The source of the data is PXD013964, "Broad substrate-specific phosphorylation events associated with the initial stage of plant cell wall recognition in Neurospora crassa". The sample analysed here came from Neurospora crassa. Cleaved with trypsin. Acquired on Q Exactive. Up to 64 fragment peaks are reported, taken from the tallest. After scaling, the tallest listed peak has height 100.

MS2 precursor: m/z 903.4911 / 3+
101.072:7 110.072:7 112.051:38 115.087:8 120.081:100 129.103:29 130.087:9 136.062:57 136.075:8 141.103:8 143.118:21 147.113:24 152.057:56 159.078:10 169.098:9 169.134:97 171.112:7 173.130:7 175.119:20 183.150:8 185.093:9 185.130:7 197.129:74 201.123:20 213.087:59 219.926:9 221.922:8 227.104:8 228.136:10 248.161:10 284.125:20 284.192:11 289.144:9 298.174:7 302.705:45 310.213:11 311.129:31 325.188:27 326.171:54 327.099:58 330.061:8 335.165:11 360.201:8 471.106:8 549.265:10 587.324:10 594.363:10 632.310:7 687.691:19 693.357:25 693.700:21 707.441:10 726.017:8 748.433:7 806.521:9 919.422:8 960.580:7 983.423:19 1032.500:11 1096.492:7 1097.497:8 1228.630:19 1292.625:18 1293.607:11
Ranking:
- TAPVQVGLLVPDLIPVISEAM[Oxidation]WDTK (90%)
Molecular formula: C124H202N28O37S | Calculated monoisotopic mass: 2707.4506 Da | Precursor error: +0.3 ppm | Intensity explained: 15% | Cleavages seen: 6 of 24 | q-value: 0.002 | Protein match: Elongation factor 3 (NCU07922, Q7S9Z6) | Residues: 165-189 | Order taken from the database: T1-I14, P15-V16, S18-M21, W22-D23
Assignments:
101.072: imm(Q)
129.103: y1-H2O
130.087: y1-NH3
147.113: y1
248.161: y2
549.265: y4
748.433: b8-H2O
919.422: y8-CH4SO
960.580: b10-H2O
983.423: y8
1032.500: y9-CH4SO
1096.492: y9
1097.497: y9 iso1
1228.630: y11-CH4SO
1292.625: y11